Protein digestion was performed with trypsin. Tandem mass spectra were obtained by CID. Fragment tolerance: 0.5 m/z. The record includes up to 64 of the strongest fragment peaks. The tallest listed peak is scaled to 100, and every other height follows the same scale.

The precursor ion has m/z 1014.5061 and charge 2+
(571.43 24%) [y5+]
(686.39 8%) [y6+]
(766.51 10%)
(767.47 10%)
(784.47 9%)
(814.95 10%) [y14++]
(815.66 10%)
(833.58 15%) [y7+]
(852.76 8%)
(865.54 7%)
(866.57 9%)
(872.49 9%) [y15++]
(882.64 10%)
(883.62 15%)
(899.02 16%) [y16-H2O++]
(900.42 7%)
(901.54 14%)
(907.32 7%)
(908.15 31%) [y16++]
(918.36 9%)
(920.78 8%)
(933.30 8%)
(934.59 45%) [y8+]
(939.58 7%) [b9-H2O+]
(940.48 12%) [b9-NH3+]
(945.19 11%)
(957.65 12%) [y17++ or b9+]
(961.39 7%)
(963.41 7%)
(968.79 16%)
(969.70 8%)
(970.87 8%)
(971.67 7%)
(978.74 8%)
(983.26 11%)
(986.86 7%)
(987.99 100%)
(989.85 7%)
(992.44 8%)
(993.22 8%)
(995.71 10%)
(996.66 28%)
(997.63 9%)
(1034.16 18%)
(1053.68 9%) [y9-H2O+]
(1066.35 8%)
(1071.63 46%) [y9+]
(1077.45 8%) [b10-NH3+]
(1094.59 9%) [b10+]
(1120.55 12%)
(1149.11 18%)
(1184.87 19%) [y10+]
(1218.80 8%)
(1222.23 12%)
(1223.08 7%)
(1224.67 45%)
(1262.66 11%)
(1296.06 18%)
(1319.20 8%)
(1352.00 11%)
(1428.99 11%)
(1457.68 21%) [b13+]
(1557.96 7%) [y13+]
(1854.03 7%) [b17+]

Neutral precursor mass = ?
2026.998 Da, obtained as 2 × (m/z − 1.00728).

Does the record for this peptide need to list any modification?
The answer is no.

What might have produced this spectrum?
NVADAEDELHTFDALLVR
Probability correct: 99%

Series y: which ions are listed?
y5, y6, y7, y8, y9, y10, y13, y14, y15 and y16.